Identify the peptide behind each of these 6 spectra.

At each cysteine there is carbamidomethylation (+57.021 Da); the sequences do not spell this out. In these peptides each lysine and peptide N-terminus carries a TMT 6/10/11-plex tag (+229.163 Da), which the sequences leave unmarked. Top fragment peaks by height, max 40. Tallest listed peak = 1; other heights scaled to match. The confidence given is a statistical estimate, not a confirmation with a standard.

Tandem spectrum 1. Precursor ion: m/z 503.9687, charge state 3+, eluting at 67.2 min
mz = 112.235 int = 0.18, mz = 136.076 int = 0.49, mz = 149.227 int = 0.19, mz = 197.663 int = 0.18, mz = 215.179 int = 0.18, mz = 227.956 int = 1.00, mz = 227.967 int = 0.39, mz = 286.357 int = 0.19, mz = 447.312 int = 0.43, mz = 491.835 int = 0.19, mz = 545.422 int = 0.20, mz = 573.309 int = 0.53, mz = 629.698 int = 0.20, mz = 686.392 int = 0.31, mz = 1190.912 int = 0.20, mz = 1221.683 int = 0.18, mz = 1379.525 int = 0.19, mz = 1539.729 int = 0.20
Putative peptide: EVDLTYIAK
Probability: 90%
Modified residues: only the fixed ones; Elemental formula: C64[13C]8H118N12[15N]2O20; Order not fixed by the main ion series: E1-D3, T5-I7, A8-K9
Fragment annotation:
y2: 447.312
b3: 573.309
b4: 686.392
imm(Y): 136.076

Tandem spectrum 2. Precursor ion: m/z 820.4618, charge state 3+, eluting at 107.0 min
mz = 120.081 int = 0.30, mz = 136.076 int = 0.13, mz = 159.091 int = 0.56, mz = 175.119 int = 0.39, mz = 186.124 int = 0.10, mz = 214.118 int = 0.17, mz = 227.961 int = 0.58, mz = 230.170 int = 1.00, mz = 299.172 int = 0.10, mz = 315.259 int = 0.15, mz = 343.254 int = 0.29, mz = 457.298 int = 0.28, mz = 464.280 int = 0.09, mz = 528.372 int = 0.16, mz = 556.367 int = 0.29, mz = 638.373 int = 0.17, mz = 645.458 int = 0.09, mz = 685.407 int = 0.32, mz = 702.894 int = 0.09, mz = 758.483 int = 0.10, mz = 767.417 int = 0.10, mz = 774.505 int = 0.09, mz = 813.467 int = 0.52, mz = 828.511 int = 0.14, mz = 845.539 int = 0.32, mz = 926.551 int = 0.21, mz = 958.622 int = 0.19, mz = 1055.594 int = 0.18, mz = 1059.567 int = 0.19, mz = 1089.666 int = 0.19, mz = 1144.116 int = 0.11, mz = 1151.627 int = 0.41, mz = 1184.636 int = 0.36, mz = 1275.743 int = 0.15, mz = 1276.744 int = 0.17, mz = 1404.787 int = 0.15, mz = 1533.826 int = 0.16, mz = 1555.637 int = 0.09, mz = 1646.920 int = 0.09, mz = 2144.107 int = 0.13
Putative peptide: INVEQIEEWMIAELKR
Probability: 99%
Modified residues: only the fixed ones; Elemental formula: C105[13C]8H185N25[15N]2O31S; Order not fixed by the main ion series: L14-K15
Fragment annotation:
y1: 175.119
y3: 645.458
y4: 774.505
y5: 845.539
y6: 958.622
y7: 1089.666
y8: 1275.743
y8^2: 638.373
y9: 1404.787
y9^2: 702.894
y10: 1533.826
y10^2: 767.417
y11: 1646.920
b1: 343.254
b2: 457.298
b3: 556.367
b4: 685.407
b5: 813.467
b6: 926.551
b7: 1055.594
b8: 1184.636
y5-NH3: 828.511
a1: 315.259
a3: 528.372
int NV-CO: 186.124
int NV: 214.118
imm(W): 159.091
intact tag: 230.170
y8 M+1: 1276.744

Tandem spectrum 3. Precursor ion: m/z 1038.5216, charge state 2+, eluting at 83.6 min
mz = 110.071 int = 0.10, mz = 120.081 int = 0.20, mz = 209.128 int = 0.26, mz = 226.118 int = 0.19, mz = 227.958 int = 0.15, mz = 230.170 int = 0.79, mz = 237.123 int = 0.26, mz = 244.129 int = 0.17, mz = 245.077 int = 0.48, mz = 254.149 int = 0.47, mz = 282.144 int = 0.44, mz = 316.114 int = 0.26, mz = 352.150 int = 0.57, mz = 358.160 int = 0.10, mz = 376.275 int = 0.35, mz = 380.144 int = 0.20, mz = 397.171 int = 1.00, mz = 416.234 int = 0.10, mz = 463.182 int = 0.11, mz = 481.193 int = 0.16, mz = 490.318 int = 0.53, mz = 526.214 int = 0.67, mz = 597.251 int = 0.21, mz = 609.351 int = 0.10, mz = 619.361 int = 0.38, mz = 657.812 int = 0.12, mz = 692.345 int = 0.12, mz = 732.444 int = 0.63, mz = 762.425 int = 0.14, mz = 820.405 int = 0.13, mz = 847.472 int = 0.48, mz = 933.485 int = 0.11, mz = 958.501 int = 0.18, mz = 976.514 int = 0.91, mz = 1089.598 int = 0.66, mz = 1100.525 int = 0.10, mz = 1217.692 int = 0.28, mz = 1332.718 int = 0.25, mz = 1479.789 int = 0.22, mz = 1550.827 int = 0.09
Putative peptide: ADFEQLHEDLQQAFR
Probability: 90%
Modified residues: only the fixed ones; Elemental formula: C89[13C]4H139N24[15N]O29; Order not fixed by the main ion series: A1-D2, F3-E4, H7-D9, L10-R15
Fragment annotation:
y6: 762.425
b2: 416.234
b4: 692.345
b5: 820.405
b6: 933.485
b9^2: 657.812
imm(H): 110.071
imm(F): 120.081
intact tag: 230.170

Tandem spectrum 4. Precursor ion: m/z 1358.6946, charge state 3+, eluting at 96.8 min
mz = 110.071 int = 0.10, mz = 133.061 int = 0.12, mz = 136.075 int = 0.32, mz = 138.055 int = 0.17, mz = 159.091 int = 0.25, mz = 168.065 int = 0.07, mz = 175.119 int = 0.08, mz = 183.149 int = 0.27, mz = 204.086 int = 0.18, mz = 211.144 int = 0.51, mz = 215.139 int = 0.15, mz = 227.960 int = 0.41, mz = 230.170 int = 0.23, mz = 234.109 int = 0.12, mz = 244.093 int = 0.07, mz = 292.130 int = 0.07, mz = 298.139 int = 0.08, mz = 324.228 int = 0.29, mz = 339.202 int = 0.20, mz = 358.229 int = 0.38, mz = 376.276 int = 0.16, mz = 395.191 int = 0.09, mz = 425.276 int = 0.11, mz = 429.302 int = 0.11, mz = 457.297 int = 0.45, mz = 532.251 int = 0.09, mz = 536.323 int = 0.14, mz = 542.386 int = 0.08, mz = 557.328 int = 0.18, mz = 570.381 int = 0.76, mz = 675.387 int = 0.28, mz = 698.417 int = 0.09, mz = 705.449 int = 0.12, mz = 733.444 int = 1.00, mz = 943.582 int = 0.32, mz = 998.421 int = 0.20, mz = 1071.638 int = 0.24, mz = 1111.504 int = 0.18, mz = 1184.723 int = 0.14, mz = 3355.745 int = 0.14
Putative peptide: QVIYPIQLNSSIEWYQNTPPAEHSYSELPLLTN
Probability: 90%
Modified residues: only the fixed ones; Elemental formula: C184[13C]4H282N43[15N]O57; Order not fixed by the main ion series: P5-I6, N9-L28, P29-L31
Fragment annotation:
y1: 133.061
y2: 234.109
y5: 557.328
b1: 358.229
b2: 457.297
b3: 570.381
b4: 733.444
b6: 943.582
b7: 1071.638
b8: 1184.723
a2: 429.302
a3: 542.386
a4: 705.449
int PI-CO: 183.149
int PI: 211.144
int LT: 215.139
int YQ: 292.130
int PAE: 298.139
int LPL: 324.228
int PIQ: 339.202
int PPAE: 395.191
int PLLT: 425.276
int PPAEH: 532.251
imm(H): 110.071
imm(Y): 136.075
imm(W): 159.091
intact tag: 230.170

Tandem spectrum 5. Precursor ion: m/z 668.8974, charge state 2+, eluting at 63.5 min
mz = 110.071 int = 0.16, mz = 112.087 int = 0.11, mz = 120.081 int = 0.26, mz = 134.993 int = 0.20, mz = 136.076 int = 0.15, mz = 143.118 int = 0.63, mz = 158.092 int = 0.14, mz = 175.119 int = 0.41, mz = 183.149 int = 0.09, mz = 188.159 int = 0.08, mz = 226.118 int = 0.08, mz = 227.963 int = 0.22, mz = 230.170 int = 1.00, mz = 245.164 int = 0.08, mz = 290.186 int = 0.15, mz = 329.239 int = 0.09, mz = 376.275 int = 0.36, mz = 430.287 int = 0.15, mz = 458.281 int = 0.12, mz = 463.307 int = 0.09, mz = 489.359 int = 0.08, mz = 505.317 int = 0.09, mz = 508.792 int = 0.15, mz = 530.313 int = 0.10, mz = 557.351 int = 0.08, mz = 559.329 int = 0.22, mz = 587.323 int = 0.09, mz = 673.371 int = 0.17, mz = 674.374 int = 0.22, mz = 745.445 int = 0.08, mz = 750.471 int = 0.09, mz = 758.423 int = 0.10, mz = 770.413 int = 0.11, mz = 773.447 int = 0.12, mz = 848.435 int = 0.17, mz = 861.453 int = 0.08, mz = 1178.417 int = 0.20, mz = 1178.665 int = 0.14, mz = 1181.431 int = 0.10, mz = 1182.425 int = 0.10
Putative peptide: VEEFNLK
Probability: 98%
Modified residues: only the fixed ones; Elemental formula: C56[13C]8H103N11[15N]2O17; Order not fixed by the main ion series: F4-N5
Fragment annotation:
y1: 376.275
y2: 489.359
y4: 750.471
b1: 329.239
b2: 458.281
b3: 587.323
b5: 848.435
a2: 430.287
a3: 559.329
imm(F): 120.081
intact tag: 230.170

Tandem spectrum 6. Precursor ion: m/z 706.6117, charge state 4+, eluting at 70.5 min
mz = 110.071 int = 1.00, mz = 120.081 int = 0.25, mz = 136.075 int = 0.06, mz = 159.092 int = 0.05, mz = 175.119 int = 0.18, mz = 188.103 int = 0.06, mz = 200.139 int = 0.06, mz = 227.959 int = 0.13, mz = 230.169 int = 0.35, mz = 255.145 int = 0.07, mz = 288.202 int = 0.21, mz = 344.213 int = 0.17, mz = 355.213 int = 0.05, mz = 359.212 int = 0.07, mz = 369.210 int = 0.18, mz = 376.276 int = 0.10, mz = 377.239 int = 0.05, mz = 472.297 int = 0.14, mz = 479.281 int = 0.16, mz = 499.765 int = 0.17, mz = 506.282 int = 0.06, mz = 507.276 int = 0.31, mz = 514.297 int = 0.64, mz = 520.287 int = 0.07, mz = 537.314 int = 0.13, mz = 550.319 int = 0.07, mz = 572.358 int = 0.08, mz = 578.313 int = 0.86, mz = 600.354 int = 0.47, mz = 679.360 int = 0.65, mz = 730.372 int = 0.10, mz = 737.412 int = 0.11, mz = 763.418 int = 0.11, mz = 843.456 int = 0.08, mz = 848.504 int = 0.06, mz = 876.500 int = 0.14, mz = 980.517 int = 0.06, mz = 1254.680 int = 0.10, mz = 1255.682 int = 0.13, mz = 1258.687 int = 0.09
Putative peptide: ELQHFNINTPSGFEHITDPELR
Probability: 99%
Modified residues: only the fixed ones; Elemental formula: C123[13C]4H192N33[15N]O39; Order not fixed by the main ion series: F5-N6, I7-E14, T17-D18, P19-E20
Fragment annotation:
y1: 175.119
y2: 288.202
y4: 514.297
y6: 730.372
y7: 843.456
y8: 980.517
b1: 359.212
b2: 472.297
b3: 600.354
b4: 737.412
b4^2: 369.210
b6^2: 499.765
a3: 572.358
imm(H): 110.071
imm(F): 120.081
intact tag: 230.169

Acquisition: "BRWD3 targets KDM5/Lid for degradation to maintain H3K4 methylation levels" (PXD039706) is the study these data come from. The sample was prepared from Drosophila melanogaster. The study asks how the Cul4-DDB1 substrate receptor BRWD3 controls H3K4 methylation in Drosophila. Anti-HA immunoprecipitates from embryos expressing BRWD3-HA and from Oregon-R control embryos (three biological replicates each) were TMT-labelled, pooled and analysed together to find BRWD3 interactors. Conditions of this sample: material: embryos; time: 18-24 h after egg laying; extract: anti-HA immunoprecipitation; mixed conditions: BRWD3-HA IP and Oregon-R control IP, 3 replicates each. Enzyme: trypsin. The mass spectrometer used was Orbitrap Fusion, with HCD as the fragmentation method.